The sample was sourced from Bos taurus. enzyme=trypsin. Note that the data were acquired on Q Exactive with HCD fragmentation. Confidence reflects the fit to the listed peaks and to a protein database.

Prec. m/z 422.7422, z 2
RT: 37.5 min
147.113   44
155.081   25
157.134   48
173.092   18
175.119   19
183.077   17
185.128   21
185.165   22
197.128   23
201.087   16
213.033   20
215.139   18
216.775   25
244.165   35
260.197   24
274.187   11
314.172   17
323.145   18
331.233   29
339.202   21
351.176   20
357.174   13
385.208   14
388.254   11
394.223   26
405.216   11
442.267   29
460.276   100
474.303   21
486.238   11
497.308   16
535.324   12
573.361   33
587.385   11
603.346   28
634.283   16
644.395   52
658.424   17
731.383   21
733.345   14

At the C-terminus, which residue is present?
K, lysine.

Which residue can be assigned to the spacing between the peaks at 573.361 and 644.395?
The gap equals 71.034 and corresponds to alanine (A), which has a residue mass of 71.037.

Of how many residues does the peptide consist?
A total of 8 residues.

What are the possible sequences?
EAAIEALK
Posterior probability: 99%

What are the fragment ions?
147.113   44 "y1"
155.081   25 "?"
157.134   48 "?"
173.092   18 "a2"
175.119   19 "?"
183.077   17 "b2-H2O"
185.128   21 "?"
185.165   22 "?"
197.128   23 "?"
201.087   16 "b2"
213.033   20 "?"
215.139   18 "?"
216.775   25 "?"
244.165   35 "?"
260.197   24 "y2"
274.187   11 "?"
314.172   17 "int. AIE"
323.145   18 "?"
331.233   29 "y3"
339.202   21 "?"
351.176   20 "?"
357.174   13 "?"
385.208   14 "b4"
388.254   11 "?"
394.223   26 "?"
405.216   11 "?"
442.267   29 "y4-H2O"
460.276   100 "y4"
474.303   21 "?"
486.238   11 "?"
497.308   16 "?"
535.324   12 "?"
573.361   33 "y5"
587.385   11 "?"
603.346   28 "?"
634.283   16 "?"
644.395   52 "y6"
658.424   17 "?"
731.383   21 "?"
733.345   14 "?"

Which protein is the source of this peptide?
NAD(P)H dehydrogenase [quinone] 1 (NQO1, A0AAA9TJ11), residues 59 to 66.

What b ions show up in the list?
b2 and b4.

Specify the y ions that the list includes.
y1, y2, y3, y4, y5 and y6.

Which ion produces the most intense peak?
The peak at m/z 460.276 is assigned to y4, which represents the last 4 residues (EALK), charge 1+.